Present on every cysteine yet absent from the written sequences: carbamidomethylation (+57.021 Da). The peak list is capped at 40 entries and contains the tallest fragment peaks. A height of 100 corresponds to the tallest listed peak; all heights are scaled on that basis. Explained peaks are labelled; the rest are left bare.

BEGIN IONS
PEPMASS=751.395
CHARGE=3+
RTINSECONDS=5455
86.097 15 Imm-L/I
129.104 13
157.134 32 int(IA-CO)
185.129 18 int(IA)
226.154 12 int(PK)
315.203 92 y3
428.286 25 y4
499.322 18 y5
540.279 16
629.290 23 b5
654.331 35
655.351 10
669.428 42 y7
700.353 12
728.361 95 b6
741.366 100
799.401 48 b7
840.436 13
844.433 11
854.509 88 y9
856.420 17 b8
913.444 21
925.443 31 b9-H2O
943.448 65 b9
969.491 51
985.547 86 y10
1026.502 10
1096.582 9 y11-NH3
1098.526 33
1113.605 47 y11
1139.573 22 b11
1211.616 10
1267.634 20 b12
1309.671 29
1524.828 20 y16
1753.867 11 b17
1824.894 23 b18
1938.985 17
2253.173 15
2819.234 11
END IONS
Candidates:
1. WAEELVAGSPVQMGQGIALPKA (confidence 70%)
2. WAEELVAGSPVQMGQGLALPKA (confidence 30%)
The I/L forms fit the peaks equally well.
Measured neutral mass: 2251.163 Da

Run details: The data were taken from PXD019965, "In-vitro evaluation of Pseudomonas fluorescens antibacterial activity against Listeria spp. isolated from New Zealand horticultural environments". Derived from Pseudomonas fluorescens. Experimental condition: material: cells; medium: BHI broth; time: 24 h growth; extract: whole-cell lysate, tryptic digest. Protease used: trypsin. Acquired on TripleTOF 6600.